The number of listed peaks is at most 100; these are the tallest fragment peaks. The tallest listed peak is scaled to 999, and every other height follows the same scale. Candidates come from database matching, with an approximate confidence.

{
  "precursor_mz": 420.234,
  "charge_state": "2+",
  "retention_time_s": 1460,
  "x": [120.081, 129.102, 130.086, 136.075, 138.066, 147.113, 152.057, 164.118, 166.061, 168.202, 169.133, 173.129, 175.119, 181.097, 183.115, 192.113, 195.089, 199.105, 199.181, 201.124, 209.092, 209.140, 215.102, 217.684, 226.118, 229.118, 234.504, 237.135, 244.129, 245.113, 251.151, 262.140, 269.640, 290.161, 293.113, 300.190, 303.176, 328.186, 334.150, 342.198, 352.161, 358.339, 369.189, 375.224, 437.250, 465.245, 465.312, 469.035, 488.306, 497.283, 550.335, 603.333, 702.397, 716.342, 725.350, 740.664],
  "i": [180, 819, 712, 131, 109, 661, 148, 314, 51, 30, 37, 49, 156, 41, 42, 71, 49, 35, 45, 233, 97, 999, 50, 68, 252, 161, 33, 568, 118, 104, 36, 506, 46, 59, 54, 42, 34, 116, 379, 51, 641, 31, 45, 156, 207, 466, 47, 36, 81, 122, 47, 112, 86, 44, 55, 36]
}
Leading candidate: HVDILDK (confident, 99%)
Molecular formula: C37H62N10O12
Theoretical neutral mass: 838.4549 Da
Share of listed intensity explained: 73%
Bonds covered: 6 of 6
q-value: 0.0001
Source protein: 4-hydroxy-3-methylbut-2-en-1-yl diphosphate synthase (flavodoxin) (ispG, B4EZT3)
Residues: 164-170
Order not shown by the fragments: none
Ion assignments: y1-H2O+ (129.102); y1-NH3+ (130.086); y1+ (147.113); internal DI-CO (201.124); a2+ (209.140); internal VD (215.102); internal DI (229.118); b2+ (237.135); y2-H2O+ (244.129); y2-NH3+ (245.113); y2+ (262.140); internal VDI (328.186); b3-H2O+ (334.150); b3+ (352.161); y3+ (375.224); a4+ (437.250); b4+ (465.245); y4+ (488.306); y5+ (603.333); y6+ (702.397)

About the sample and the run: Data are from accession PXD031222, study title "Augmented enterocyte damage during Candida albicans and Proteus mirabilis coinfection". The study covers Candida albicans and Proteus mirabilis HI4320. Sample conditions: strain: HI4320; medium: KBM cell culture medium; treatment: none (unconditioned medium); time: 5 h. Proteins were subjected to digestion with trypsin. Spectra from Q Exactive HF.